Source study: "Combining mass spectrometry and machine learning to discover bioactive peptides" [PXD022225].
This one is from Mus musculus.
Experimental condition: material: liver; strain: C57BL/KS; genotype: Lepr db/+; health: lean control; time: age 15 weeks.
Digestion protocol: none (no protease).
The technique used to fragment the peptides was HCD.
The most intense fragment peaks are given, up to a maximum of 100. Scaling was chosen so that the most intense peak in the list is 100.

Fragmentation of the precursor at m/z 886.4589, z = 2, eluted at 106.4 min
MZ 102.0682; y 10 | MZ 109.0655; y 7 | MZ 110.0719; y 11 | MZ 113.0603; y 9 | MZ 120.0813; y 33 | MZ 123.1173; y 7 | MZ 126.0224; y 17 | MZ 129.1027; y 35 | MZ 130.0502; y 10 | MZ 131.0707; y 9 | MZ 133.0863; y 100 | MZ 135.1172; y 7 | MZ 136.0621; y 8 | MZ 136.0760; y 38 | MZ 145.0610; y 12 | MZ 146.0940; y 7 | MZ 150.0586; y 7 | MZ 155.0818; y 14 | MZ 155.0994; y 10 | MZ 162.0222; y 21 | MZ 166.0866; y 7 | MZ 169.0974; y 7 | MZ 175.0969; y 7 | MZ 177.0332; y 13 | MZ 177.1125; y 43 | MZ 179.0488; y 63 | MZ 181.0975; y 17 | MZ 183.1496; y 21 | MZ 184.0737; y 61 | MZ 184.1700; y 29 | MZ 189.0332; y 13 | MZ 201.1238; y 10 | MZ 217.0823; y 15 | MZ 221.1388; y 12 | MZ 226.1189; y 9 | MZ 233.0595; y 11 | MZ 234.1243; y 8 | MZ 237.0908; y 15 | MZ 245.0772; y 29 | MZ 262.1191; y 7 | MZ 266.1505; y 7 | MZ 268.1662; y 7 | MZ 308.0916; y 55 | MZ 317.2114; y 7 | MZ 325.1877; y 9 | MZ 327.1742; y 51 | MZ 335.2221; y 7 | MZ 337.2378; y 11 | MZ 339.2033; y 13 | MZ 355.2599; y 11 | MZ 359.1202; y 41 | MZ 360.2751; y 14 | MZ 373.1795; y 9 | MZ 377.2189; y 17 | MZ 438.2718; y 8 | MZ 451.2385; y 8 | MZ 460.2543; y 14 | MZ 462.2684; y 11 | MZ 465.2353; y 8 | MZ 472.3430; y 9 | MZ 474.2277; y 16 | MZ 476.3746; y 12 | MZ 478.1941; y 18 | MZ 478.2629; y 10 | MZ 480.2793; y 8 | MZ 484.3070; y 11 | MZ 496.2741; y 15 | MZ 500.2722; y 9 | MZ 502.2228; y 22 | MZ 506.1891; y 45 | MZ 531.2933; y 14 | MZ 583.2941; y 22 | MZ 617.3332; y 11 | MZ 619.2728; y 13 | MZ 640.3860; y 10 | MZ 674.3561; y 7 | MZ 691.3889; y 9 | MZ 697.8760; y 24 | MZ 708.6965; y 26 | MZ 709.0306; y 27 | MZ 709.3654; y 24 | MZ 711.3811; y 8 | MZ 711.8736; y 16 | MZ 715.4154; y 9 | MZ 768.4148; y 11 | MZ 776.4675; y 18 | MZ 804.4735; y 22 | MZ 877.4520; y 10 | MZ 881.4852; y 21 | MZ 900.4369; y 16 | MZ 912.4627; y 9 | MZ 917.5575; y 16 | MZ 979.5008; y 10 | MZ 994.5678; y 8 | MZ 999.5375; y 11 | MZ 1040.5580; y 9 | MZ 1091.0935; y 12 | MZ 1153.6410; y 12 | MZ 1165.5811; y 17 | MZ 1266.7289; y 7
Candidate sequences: {"DENFILKHTGPGLLSM": "tentative, 50%", "DENFILKHTGPGILSM": "tentative, 50%"}
The I/L forms fit the peaks equally well.
Precursor neutral mass: 1770.903 Da
Assignments (top candidate): 150.0586 y1; 237.0908 y2; 617.3332 y6; 674.3561 y7; 912.4627 y9; 1040.5580 y10; 1153.6410 y11; 1266.7289 y12; 245.0772 b2; 359.1202 b3; 506.1891 b4; 619.2728 b5; 711.8736 b13++; 768.4148 b14++; 979.5008 b8-H2O; 217.0823 a2; 478.1941 a4; 877.4520 p-H2O++; 110.0719 H immonium; 120.0813 F immonium